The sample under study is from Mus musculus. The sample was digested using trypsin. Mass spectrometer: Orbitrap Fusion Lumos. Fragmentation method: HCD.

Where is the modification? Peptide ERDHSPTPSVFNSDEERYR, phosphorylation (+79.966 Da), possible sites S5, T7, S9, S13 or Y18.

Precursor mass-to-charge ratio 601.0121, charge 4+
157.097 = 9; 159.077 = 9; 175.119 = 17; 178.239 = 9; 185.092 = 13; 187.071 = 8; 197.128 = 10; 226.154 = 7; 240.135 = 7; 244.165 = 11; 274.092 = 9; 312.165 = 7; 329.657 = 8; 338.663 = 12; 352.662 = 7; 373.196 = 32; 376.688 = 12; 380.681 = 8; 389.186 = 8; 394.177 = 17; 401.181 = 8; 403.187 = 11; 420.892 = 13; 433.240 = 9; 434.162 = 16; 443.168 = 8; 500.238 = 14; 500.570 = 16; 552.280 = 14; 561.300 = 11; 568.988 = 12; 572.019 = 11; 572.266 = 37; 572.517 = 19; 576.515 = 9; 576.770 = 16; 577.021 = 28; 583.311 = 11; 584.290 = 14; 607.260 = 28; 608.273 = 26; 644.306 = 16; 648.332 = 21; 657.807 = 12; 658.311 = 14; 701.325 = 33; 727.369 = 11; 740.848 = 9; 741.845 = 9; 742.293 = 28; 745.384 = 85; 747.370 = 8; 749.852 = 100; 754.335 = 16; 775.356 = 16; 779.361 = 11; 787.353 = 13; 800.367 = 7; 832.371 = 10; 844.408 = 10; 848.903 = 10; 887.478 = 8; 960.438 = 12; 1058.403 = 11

Result: site S5, ERDHS(+79.97)PTPSVFNSDEERYR. Placement on S5 fits y13^2 at 800.367 and y14^2 at 848.903; placement on T7 does not. Looking at y12^3 at 500.238, y11^2 at 701.325 and y12^2 at 749.852, the match is with S5, not with S9. The evidence from y9^2 at 608.273, y11^2 at 701.325 and y12^2 at 749.852 fits S5 and not S13.

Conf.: 0.98
Labelled peaks: 175.119 y1 | 312.165 y4^2 | 352.662 b6-H3PO4^2 | 376.688 y5^2 | 401.181 b3 | 403.187 b7-H3PO4^2 | 443.168 b7-H2O^2 | 500.238 y12^3 | 500.570 y12^3 M+1 | 576.515 precursor-H3PO4^4 | 576.770 precursor-H3PO4^4 M+1 | 577.021 precursor-H3PO4^4 M+2 | 607.260 b5-H3PO4 | 608.273 y9^2 | 657.807 y10^2 | 658.311 y10^2 M+1 | 701.325 y11^2 | 740.848 y12-H2O^2 | 749.852 y12^2 | 800.367 y13^2 | 848.903 y14^2